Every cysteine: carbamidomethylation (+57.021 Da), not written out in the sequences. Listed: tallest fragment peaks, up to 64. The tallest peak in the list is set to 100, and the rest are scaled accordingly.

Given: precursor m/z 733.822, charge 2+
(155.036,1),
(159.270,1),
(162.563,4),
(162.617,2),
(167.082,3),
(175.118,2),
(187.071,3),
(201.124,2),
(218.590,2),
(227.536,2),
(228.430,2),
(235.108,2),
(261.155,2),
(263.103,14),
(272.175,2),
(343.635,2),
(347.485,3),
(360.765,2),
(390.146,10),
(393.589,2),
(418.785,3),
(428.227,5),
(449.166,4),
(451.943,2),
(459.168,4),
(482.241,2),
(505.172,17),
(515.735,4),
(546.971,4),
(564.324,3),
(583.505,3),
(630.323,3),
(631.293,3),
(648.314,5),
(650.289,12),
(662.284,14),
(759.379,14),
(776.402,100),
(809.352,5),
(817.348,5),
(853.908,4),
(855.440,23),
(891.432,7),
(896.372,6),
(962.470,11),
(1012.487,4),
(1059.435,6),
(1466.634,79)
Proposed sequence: (pyro)-QMFDADPDRFNK
Match confidence: 0.99
Also possible: none
PTMs: cyclisation to pyroglutamate on the N-terminus
Calculated monoisotopic mass: 1465.6296 Da
Bond coverage: 6 of 11
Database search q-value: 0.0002
From protein: Glucose-6-phosphate isomerase (LOC113067210, A0A6P6MG14)
Position in protein: 27-38
Measured neutral mass: 1465.629 Da
Residues the ladder does not order: Q1-F3, P7-D8, R9-F10, N11-K12
Fragment matches:
187.071 int. DA
235.108 int. FD-28
261.155 y2
263.103 int. FD
390.146 b3
449.166 int. FDAD
505.172 b4
564.324 y4
759.379 y6-17
776.402 y6
891.432 y7
962.470 y8
1466.634 precursor

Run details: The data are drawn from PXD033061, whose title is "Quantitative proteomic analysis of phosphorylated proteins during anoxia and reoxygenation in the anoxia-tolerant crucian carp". Origin (species): Carassius carassius. The sample: material: brain; extract: phosphopeptides (TiO2 enrichment). The proteins were cleaved with trypsin. Tandem mass spectra were obtained on Q Exactive.